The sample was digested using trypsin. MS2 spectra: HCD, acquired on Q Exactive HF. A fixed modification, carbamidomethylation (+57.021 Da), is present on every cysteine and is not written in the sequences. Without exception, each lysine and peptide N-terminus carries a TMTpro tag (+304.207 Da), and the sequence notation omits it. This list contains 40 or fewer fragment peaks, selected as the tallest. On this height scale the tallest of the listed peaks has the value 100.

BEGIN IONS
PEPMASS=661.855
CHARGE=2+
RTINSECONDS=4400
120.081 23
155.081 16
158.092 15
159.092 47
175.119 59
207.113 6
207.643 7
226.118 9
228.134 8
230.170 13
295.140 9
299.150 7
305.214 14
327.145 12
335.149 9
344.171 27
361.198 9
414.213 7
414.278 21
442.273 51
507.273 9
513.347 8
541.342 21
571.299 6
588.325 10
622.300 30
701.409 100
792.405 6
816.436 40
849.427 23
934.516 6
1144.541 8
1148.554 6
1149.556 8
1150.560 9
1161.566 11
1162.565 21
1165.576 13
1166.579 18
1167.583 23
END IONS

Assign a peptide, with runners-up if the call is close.
SDDIGGLWR
Probability: 99%

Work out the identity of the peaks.
175.119  y1
361.198  y2
588.325  y5
701.409  y6
816.436  y7
507.273  b2
622.300  b3
792.405  b5
849.427  b6
158.092  y1-NH3
344.171  y2-NH3
571.299  y5-NH3
228.134  internal-IGG
414.213  internal-GGLW
159.092  immonium W
305.214  cleaved tag

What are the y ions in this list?
y1, y2, y5, y6 and y7.